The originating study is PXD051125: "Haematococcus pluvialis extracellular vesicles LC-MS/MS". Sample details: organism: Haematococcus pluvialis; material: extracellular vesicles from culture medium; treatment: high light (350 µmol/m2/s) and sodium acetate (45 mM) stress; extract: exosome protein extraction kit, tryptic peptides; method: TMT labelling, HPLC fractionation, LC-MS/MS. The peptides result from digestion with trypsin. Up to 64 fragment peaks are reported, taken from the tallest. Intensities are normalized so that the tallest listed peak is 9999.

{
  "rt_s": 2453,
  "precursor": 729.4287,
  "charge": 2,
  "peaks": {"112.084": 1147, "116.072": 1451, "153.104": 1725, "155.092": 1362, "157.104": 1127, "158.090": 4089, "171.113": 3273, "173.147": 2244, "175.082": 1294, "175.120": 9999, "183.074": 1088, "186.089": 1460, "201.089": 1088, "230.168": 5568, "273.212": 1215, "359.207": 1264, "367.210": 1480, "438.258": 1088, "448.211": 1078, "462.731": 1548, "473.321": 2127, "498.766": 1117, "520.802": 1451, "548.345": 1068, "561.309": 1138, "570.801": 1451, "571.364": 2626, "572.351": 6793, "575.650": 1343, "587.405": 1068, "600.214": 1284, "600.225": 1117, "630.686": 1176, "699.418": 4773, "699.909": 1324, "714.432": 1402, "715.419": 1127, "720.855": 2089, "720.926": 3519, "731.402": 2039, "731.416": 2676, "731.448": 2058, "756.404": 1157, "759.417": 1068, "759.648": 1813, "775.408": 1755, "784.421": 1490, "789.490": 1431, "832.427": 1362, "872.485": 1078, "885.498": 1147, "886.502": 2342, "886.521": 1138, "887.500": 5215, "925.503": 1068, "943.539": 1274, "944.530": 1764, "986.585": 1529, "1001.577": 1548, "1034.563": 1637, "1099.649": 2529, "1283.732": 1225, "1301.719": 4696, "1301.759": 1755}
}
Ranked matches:
  (tmt)-EVLISDGILNR 0.90
Elemental formula: C61[13C]4H113N16[15N]O20
Monoisotopic mass: 1456.8452 Da
Bond coverage: 5 of 10
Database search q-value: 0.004
Source protein: Uncharacterized protein (HaLaN_19415, A0A699ZTL5)
Identified fragments: y1-17 (158.090), y1 (175.120), cleaved tag (230.168), b1 (359.207), b3 (571.364), y5 (572.351), parent-17^2 (720.926), y7-18 (756.404), b6 (886.502), y8 (887.500), b7-18 (925.503), b7 (943.539), y10 (1099.649), b10 (1283.732)